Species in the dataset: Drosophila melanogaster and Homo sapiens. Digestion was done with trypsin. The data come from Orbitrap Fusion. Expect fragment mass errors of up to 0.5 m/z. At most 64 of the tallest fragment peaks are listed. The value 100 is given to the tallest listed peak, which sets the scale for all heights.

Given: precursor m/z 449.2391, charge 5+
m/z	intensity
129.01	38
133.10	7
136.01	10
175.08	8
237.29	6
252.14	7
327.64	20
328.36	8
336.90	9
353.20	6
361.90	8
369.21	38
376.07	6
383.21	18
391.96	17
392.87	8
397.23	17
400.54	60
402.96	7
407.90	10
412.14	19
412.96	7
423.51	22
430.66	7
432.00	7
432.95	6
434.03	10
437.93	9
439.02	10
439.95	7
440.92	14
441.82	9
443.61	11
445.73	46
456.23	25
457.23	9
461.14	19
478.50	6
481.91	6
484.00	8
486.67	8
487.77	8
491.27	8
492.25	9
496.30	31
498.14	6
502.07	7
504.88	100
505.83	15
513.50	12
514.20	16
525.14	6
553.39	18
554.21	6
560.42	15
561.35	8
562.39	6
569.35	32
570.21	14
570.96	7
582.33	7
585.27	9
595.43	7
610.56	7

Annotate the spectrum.
m/z 175.08: y1+
m/z 369.21: y3+
m/z 383.21: b3-H2O+
m/z 440.92: b7++
m/z 445.73: parent-H2O^5
m/z 504.88: y8++
m/z 553.39: y9++
m/z 569.35: b9++
m/z 595.43: b5+

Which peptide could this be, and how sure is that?
- EDRPPREEKPPKEERPPR | high

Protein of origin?
Survival of motor neuron-related-splicing factor 30 (Tdrd3, Q9VUH8, Drosophila melanogaster), residues 444 to 461.

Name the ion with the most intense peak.
The signal at m/z 504.88 is annotated y8++: the last 8 residues (PKEERPPR), charge 2+.